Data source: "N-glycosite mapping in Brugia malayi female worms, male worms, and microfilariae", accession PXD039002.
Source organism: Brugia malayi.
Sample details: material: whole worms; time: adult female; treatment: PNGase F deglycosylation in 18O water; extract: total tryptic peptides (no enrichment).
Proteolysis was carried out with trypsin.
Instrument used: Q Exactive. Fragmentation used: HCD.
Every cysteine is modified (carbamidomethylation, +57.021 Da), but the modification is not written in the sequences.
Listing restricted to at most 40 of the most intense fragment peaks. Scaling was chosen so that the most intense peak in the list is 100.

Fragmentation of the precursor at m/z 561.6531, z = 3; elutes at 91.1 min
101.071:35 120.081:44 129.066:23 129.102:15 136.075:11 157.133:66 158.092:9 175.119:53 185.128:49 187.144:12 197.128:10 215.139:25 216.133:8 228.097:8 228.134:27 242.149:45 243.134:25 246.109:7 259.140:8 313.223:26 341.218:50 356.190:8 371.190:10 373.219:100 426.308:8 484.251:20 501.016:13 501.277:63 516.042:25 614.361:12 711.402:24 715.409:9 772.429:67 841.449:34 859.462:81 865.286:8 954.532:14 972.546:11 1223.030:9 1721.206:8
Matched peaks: 175.119 -> y1 | 373.219 -> y3 | 501.277 -> y4 | 614.361 -> y5 | 715.409 -> y6 | 772.429 -> y7 | 859.462 -> y8 | 972.546 -> y9 | 185.128 -> b2 | 242.149 -> b3 | 341.218 -> b4 | 711.402 -> b7 | 158.092 -> y1-NH3 | 259.140 -> y2-NH3 | 356.190 -> y3-NH3 | 484.251 -> y4-NH3 | 841.449 -> y8-H2O | 954.532 -> y9-H2O | 157.133 -> a2 | 313.223 -> a4 | 129.066 -> AG internal | 187.144 -> TL-CO internal | 197.128 -> TL-H2O internal | 215.139 -> TL internal | 228.097 -> SGT-H2O internal | 228.134 -> AGV internal | 243.134 -> LE internal | 246.109 -> SGT internal | 371.190 -> LEQ internal | 101.071 -> imm. Q
Top hit: IAGVLEQLSGTLQPTR
Posterior probability: 0.99
Close rivals: none close
Modified residues: none | Molecular formula: C73H127N21O24 | Monoisotopic mass: 1681.9363 Da | Precursor error: +0.7 ppm | Matched intensity: 86% | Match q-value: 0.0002 | Observed mass: 1681.937 Da